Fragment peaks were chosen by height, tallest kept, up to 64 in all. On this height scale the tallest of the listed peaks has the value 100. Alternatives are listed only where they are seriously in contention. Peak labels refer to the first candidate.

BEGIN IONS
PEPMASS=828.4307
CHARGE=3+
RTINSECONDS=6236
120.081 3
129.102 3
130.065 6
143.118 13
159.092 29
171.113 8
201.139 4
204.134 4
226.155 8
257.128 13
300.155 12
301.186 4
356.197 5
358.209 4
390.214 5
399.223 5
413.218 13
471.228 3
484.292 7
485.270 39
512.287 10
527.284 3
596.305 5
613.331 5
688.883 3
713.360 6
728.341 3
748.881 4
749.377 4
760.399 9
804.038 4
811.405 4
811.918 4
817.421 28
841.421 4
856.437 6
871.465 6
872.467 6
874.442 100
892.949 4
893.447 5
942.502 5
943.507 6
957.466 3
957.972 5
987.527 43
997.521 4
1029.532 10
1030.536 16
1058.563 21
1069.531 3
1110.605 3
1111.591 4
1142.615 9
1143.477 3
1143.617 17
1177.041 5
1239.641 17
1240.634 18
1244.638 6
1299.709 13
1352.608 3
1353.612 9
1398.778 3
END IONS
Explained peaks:
* 120.081 = immonium F
* 129.102 = y1-H2O
* 143.118 = a2
* 159.092 = immonium W
* 171.113 = b2
* 226.155 = y2-H2O
* 300.155 = b3
* 301.186 = y3
* 399.223 = b4
* 471.228 = int PMIE
* 485.270 = y5
* 527.284 = b5
* 596.305 = y6-NH3
* 613.331 = y6
* 713.360 = b12++
* 728.341 = int PMIEWA
* 748.881 = b13++
* 749.377 = b13++ isotope
* 760.399 = y7
* 817.421 = y8
* 856.437 = y9-H2O
* 874.442 = y9
* 987.527 = y10
* 997.521 = b9
* 1058.563 = y11
* 1110.605 = b10
* 1239.641 = b11
* 1240.634 = b11 isotope
* 1244.638 = y12
Candidate: AVEVQNKPMIEWALGGFQPSGPK
Reliability: almost certain, 99%
PTMs: none
Chemical formula: C113H175N29O32S
Theoretical neutral mass: 2482.2679 Da
Mass error: +1.0 ppm
Backbone bonds with an ion: 15 of 22
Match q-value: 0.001
Protein's organism: Homo sapiens
Neutral mass: 2482.270 Da

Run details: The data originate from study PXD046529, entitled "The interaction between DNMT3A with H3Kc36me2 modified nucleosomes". The sample is from Homo sapiens. DNMT3A1(1-427):H3Kc36me2 nucleosome complex cross-linked with EDC/sulfo-NHS, high-MW SDS-PAGE bands excised, trypsin digested, StageTip desalted; EASY-Spray 50 cm C18 nanoLC, Orbitrap Fusion Lumos, DDA, HCD, high/high acquisition. The sample: material: recombinant DNMT3A1 (1-427) in complex with H3Kc36me2 nucleosomes; treatment: EDC/sulfo-NHS cross-linking; extract: gel bands above DNMT3A1 1-427, tryptic digest. Proteins were subjected to digestion with trypsin. Data acquired on Orbitrap Fusion Lumos.